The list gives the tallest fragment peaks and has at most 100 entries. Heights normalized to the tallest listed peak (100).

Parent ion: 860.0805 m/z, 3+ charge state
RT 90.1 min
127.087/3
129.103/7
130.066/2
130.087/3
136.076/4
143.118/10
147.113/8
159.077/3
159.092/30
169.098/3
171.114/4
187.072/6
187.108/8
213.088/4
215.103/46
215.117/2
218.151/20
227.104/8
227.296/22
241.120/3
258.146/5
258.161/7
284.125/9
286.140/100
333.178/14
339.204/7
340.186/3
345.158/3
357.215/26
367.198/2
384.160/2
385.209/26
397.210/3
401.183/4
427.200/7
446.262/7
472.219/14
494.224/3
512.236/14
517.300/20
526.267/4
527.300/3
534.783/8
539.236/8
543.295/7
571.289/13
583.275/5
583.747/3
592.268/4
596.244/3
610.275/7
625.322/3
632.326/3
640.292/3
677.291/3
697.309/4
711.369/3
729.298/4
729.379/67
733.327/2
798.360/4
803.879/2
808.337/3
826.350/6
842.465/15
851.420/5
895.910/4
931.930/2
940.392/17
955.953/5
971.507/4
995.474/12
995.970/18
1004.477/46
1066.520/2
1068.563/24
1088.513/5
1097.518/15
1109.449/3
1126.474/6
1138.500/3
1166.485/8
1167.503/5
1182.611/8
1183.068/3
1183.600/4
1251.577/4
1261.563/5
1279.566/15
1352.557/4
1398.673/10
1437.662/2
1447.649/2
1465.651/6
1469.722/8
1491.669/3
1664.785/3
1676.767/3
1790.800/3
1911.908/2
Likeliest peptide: VDAVWPGW(+3.99)GHASENPELPDALDAK
Posterior probability: 85%
Molecular formula: C115H168N30O38
Monoisotopic mass: 2577.2136 Da
Error: +2.4 ppm
Intensity explained: 75%
Cleavages seen: 18 of 23
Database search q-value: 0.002
Stretches of unproven order: V1-D2, G7-H10, S12-E13
Labelled peaks:
- y1, 147.113
- y2, 218.151
- y3, 333.178
- y4, 446.262
- y5, 517.300
- y6, 632.326
- y7, 729.379
- y8, 842.465
- y9, 971.507
- y10, 1068.563
- y10++, 534.783
- y11, 1182.611
- y13, 1398.673
- y14, 1469.722
- y18++, 955.953
- y19++, 1004.477
- y20++, 1097.518
- b2, 215.103
- b3, 286.140
- b4, 385.209
- b5, 571.289
- y1-H2O, 129.103
- y1-NH3, 130.087
- y7-H2O, 711.369
- y10-NH3++, 526.267
- y19-H2O++, 995.474
- y19-NH3++, 995.970
- y20-H2O++, 1088.513
- b4-H2O, 367.198
- a2, 187.108
- a3, 258.146
- a4, 357.215
- a5, 543.295
- int(AV-CO), 143.118
- int(AS), 159.077
- int(AV), 171.114
- int(DA), 187.072
- int(PD), 213.088
- int(PE), 227.104
- int(PDA), 284.125
- int(PEL), 340.186
- int(PGW(+3.99)), 345.158
- int(LPDA), 397.210
- int(DAVW), 472.219
- int(PDALD), 512.236
- int(PGW(+3.99)GH), 539.236
- int(PDALDA), 583.275
- int(PGW(+3.99)GHA), 610.275
- imm. W, 159.092

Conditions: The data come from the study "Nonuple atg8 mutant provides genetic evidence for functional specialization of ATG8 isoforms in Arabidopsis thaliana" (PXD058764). This one is from Arabidopsis thaliana. Recorded for this sample: strain: Col-0; material: seedlings, 7-day-old; extract: streptavidin pull-down of biotinylated proteins, on-bead trypsin digest. Digestion protease: trypsin. MS instrument: Orbitrap Exploris 480 | fragmentation: HCD.